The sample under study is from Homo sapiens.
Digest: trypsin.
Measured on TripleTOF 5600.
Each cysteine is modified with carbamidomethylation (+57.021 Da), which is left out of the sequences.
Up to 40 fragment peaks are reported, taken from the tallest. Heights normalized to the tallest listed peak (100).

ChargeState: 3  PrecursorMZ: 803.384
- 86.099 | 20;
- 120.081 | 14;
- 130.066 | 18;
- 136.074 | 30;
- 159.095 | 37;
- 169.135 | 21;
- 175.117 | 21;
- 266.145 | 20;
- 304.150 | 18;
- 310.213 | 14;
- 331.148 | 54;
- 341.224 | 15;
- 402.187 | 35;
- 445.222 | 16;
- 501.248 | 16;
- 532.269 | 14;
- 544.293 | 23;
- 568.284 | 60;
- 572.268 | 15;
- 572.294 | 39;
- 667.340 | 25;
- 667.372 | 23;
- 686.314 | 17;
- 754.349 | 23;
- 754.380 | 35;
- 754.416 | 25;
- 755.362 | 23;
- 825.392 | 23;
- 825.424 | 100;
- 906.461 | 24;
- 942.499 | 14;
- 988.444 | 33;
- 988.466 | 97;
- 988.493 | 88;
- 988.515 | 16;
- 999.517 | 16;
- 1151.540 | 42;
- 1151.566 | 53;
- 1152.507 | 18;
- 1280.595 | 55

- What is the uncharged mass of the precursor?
  (m/z − 1.00728) × 3 = 2407.130 Da.

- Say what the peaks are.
    175.117 y(1) +R
  568.284 y(4) +YTE
  667.340 y(5) +V
  754.380 y(6) +S
  825.424 y(7) +A
  988.466 y(8) +Y
  1151.540 y(9) +Y
  1280.595 y(10) +E
  331.148 b(3) +CGI
  402.187 b(4) +A
  501.248 b(5) +V
  572.294 b(6) +A
  942.499 b(10)
  544.293 a(6)
  341.224 internal GIAV
  86.099 L/I immonium
  136.074 Y immonium
  159.095 W immonium

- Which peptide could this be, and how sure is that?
  #1 CGIAVAPVSSWEYYASVYTER (prob. 99%)

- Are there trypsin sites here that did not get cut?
  No.

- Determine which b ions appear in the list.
  b3, b4, b5, b6 and b10.

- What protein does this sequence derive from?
  Prolyl endopeptidase FAP (FAP, Q12884), residues 643 to 663.